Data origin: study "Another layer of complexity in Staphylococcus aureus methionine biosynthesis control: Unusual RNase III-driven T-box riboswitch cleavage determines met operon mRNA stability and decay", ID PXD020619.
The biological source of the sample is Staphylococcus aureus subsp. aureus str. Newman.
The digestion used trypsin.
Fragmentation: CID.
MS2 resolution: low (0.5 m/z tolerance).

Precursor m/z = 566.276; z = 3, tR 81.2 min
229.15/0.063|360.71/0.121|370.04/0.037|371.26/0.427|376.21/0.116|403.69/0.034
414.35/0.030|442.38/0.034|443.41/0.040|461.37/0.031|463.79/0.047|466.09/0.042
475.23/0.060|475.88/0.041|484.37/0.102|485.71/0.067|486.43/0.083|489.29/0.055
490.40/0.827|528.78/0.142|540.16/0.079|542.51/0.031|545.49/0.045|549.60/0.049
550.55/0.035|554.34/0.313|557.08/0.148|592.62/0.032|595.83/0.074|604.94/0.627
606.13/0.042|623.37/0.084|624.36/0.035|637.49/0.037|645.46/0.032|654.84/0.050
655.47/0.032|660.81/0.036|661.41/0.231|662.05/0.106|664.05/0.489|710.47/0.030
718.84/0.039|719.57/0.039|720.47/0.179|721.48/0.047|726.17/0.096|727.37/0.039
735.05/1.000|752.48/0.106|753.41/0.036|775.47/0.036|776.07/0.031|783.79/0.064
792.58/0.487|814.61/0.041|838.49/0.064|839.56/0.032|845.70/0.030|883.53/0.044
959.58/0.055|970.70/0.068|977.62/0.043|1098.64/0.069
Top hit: LDFITHSYPHDWR[Label:13C(6)15N(4)]
Estimated probability: 99%
Not ruled out: none
Modifications: a heavy SILAC label on R13; Elemental formula: C73[13C]6H107N17[15N]4O21; Calculated monoisotopic mass: 1695.8033 Da; Protein: Isoleucine--tRNA ligase (ileS, A6QG93); Neutral mass: 1695.806 Da
Fragment ions: b2 = 229.15; y5++ = 360.71; y2 = 371.26; b3 = 376.21; y6++ = 442.38; y3 = 486.43; y11+++ = 490.40; y12+++ or b9-H2O++ = 528.78; y8++ = 554.34; y9++ = 604.94; y4 = 623.37; y4 iso1 = 624.36; y10++ = 661.41; b11++ = 664.05; y5 = 720.47; y5 iso1 = 721.48; y11-H2O++ = 726.17; y11++ = 735.05; y12++ = 792.58; b7 = 814.61; y6 = 883.53; b8-H2O = 959.58; y7 = 970.70; b8 = 977.62